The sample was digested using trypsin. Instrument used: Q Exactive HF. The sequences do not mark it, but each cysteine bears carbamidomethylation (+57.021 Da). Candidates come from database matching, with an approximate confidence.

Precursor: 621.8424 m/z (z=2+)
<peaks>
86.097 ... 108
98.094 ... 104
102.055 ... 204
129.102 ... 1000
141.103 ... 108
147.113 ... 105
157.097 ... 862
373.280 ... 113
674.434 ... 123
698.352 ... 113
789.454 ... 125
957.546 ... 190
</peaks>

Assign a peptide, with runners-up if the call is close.
1) GVEPADAMVLLK (almost certain, 99%)

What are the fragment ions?
147.113 (y_1), 373.280 (y_3), 674.434 (y_6), 789.454 (y_7), 957.546 (y_9), 157.097 (b_2), 129.102 (a_2), 86.097 (immonium L/I), 102.055 (immonium E)

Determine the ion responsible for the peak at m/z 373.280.
m/z 373.280 is due to y_3, that is, the last 3 residues (LLK), charge 1+.

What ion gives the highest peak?
The identity of the m/z 129.102 peak is a_2: the first 2 residues (GV), charge 1+, minus CO.